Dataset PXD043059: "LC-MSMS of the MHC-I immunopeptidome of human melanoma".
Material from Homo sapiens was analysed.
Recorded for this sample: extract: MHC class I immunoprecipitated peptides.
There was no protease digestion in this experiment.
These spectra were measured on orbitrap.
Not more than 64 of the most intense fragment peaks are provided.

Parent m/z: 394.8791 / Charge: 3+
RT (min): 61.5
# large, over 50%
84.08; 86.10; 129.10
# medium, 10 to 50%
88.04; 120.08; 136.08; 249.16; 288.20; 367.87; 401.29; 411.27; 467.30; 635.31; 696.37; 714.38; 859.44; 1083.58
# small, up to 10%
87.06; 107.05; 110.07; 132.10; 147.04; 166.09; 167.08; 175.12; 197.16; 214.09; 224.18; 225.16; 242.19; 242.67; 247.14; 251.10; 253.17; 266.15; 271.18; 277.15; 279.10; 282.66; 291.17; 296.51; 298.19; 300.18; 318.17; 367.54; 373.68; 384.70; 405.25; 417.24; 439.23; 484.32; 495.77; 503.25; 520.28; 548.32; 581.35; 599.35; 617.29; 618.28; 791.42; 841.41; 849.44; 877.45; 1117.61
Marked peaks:
immonium K-NH3 84.08
immonium L/I 86.10
immonium D 88.04
y1 132.10
immonium Y 136.08
b2-H2O 224.18
b2-NH3 225.16
b2 242.19
y4-NH3²⁺ 266.15
y2-NH3 271.18
y2 288.20
y3 401.29
b3 405.25
y4-CH4SO 484.32
b4-NH3 503.25
b4 520.28
y4 548.32
y5-CH4SO 599.35
b5-H2O 617.29
b5-NH3 618.28
b5 635.31
y6-CH4SO 714.38
y7-CH4SO 877.45
Peptide matches: {"KLYDDM[Oxidation]IRL": "secure"}
PTMs: oxidation on M6 | Chemical formula: C52H87N13O16S | Calculated mass: 1181.6114 Da | Share of listed intensity explained: 55% | Source protein: Intraflagellar transport protein 172 homolog (IFT172, Q9UG01) | Species: Homo sapiens | Neutral mass: 1181.615 Da | Stretches of unproven order: K1-L2